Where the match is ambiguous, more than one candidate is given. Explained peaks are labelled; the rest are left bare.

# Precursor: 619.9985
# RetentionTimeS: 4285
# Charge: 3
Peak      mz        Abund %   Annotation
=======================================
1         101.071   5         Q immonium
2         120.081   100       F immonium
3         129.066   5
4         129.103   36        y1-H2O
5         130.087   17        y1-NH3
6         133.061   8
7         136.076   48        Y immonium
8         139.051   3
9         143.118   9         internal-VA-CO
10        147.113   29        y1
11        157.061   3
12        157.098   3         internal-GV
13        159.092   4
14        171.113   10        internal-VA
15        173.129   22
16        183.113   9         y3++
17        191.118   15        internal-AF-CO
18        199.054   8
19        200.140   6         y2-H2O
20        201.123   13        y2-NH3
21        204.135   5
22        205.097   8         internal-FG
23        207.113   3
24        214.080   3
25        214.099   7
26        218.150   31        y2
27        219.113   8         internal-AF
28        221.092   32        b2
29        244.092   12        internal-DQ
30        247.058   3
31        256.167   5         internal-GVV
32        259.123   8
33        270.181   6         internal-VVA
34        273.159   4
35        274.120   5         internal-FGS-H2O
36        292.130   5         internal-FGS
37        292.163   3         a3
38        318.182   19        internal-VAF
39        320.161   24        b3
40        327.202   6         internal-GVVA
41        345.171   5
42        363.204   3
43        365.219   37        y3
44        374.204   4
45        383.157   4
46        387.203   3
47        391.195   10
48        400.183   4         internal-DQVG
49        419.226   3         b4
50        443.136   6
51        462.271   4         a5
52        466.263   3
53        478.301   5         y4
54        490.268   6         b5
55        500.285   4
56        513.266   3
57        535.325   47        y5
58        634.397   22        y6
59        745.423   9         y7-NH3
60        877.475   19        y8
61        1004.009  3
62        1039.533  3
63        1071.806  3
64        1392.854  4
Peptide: YGVVAFGSSLDQVGLFAK
Probability: 99%
Calculated monoisotopic mass: 1856.9672 Da; Precursor error: +3.5 ppm; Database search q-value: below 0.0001; Protein match: Glutamyl-tRNA(Gln) amidotransferase subunit A (gatA, A0A0B7GXQ5); Residues whose order the peaks leave open: Y1-G2, F6-L10, D11-Q12

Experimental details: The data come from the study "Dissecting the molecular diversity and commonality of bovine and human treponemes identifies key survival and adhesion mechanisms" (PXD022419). Sample details: material: cell pellet. The enzyme used for digestion was trypsin. Analysis was carried out on Q Exactive.